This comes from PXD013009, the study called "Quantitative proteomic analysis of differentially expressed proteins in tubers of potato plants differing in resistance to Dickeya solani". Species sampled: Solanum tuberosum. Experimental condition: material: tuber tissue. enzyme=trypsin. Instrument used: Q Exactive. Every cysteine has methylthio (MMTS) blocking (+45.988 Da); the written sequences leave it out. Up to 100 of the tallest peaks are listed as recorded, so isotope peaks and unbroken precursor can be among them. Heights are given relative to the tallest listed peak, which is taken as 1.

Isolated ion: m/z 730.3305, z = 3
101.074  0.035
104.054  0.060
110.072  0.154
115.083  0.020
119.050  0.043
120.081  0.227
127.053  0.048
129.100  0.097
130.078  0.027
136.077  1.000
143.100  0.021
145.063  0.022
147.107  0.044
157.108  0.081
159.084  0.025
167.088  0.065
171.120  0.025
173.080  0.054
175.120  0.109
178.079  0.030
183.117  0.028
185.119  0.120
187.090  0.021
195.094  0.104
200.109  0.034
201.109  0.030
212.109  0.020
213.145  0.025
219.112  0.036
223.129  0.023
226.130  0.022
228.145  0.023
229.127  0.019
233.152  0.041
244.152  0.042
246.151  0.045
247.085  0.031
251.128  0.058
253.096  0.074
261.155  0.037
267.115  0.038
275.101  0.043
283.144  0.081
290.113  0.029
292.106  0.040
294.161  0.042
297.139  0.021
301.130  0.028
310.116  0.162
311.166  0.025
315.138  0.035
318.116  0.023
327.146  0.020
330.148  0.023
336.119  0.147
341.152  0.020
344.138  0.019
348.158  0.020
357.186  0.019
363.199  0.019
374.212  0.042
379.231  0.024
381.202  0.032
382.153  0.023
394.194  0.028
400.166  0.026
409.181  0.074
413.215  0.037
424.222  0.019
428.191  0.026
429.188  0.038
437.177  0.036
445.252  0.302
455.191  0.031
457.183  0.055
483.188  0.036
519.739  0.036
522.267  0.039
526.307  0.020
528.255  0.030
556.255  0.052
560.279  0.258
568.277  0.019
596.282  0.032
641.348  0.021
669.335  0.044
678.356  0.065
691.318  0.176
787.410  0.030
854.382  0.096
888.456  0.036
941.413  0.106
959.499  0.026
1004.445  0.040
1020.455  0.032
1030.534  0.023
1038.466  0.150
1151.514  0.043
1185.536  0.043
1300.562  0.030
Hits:
- GDYFLVGHDFPSYMDAQAR, 0.99
Molecular formula: C99H137N25O30S
Calculated mass: 2187.9684 Da
Intensity explained: 59%
Bonds covered: 12 of 18
Measured neutral mass: 2187.970 Da
Order not fixed by the main ion series: G1-Y3, L5-H8, Q17-A18
Ions assigned:
104.054: imm. M
110.072: imm. H
120.081: imm. F
136.077: imm. Y
157.108: y1-H2O+
175.120: y1+
223.129: y4++
228.145: y2-H2O+
229.127: y2-NH3+
310.116: int GHD
336.119: b3+
348.158: int PSY
357.186: y3-NH3+
374.212: y3+
409.181: int VGHD
424.222: int YFL
445.252: y4+
455.191: a4+
457.183: int GHDF
483.188: b4+
519.739: y9++
560.279: y5+
691.318: y6+
854.382: y7+
941.413: y8+
1004.445: b9+
1020.455: y9-H2O+
1038.466: y9+
1151.514: b10+
1185.536: y10+
1300.562: y11+